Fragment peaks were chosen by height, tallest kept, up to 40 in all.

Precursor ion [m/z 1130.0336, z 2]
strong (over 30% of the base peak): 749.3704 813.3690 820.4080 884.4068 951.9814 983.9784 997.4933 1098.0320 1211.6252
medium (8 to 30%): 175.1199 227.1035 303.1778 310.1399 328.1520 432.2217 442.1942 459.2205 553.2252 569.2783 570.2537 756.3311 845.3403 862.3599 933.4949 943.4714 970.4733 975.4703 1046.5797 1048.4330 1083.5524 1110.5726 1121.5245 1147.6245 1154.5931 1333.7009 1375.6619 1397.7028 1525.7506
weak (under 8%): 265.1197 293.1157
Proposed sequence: YEPETNQWTLIAPM[Oxidation]HEQR, probability 99%
Mods: oxidation on M14
Molecular formula: C99H147N27O32S
Calculated monoisotopic mass: 2258.0426 Da
Precursor mass error: +4.4 ppm
Explained intensity: 94%
Species: Homo sapiens
Neutral mass: 2258.053 Da
Explained peaks: 884.4068 (y7) | 813.3690 (y6) | 983.9784 (y16++) | 820.4080 (y13++) | 749.3704 (y6-CH4SO) | 997.4933 (y8) | 1211.6252 (y10) | 1098.0320 (precursor-CH4SO++) | 951.9814 (y16-CH4SO++) | 1147.6245 (y10-CH4SO) | 570.2537 (internal PETNQ) | 1397.7028 (y11) | 1110.5726 (y9) | 933.4949 (y8-CH4SO) | 975.4703 (y16-NH3++) | 303.1778 (y2) | 1333.7009 (y11-CH4SO) | 328.1520 (internal PET) | 227.1035 (internal EP) | 442.1942 (internal PETN) | 1046.5797 (y9-CH4SO) | 1121.5245 (precursor-NH3++) | 569.2783 (y4) | 862.3599 (b7) | 432.2217 (y3) | 1375.6619 (b11) | 756.3311 (internal PETNQW) | 845.3403 (b7-NH3) | 1048.4330 (b8) | 175.1199 (y1) | 310.1399 (internal PET-H2O) | 1525.7506 (y12) | 293.1157 (b2) | 265.1197 (a2)

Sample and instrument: Sample source (organism): Homo sapiens. The proteins underwent trypsin digestion. The technique used to fragment the peptides was HCD.